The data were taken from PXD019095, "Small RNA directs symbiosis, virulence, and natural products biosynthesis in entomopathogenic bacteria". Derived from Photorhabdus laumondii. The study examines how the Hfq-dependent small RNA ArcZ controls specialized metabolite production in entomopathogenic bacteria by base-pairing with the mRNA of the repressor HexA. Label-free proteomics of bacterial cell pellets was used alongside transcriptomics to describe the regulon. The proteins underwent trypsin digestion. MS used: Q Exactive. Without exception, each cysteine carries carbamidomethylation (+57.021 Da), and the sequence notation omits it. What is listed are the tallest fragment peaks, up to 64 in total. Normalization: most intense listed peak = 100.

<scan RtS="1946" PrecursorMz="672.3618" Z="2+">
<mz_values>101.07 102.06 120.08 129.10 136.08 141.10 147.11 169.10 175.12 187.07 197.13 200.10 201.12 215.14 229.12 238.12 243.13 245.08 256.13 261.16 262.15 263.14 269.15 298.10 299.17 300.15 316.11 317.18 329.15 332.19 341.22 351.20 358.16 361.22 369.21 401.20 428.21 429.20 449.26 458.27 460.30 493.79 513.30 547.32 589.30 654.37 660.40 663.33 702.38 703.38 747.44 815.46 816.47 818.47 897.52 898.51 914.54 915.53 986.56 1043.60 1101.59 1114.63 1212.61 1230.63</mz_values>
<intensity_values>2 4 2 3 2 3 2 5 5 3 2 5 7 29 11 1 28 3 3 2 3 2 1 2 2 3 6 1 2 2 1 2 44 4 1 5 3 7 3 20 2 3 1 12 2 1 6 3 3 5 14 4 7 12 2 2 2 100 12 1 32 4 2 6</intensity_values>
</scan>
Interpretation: IEDAPASISVVSR
P(correct): 99%
Mods: none
Elemental formula: C57H98N16O21
Share of listed intensity explained: 83%
Bond coverage: 11 of 12
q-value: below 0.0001
Source protein: Ligand-gated channel protein (GPY51_01620, A0A6L9JJ05)
Location: 44-56
Organism: Photorhabdus laumondii
Measured neutral mass: 1342.709 Da
Fragment annotation:
- 175.12: y(1)
- 262.15: y(2)
- 361.22: y(3)
- 547.32: y(5)
- 660.40: y(6)
- 747.44: y(7)
- 818.47: y(8)
- 915.53: y(9)
- 458.27: y(9)(2+)
- 986.56: y(10)
- 493.79: y(10)(2+)
- 1101.59: y(11)
- 1230.63: y(12)
- 243.13: b(2)
- 358.16: b(3)
- 429.20: b(4)
- 897.52: y(9)-H2O
- 898.51: y(9)-NH3
- 449.26: y(9)-H2O(2+)
- 1212.61: y(12)-H2O
- 215.14: a(2)
- 401.20: a(4)
- 141.10: int AP-CO
- 169.10: int AP
- 187.07: int DA
- 201.12: int SI
- 238.12: int PAS-H2O
- 245.08: int ED
- 256.13: int PAS
- 298.10: int EDA-H2O
- 316.11: int EDA
- 369.21: int PASI
- 102.06: E immonium
Another precursor seems to contribute: VEAQVIIEQANK, charge 2, m/z 671.37; its peaks: y(1) 147.11, b(2) 229.12, y(2) 261.16, b(3) 300.15, y(3) 332.19, b(4) 428.21, y(5) 589.30, y(6) 702.38, y(7) 815.46, y(8) 914.54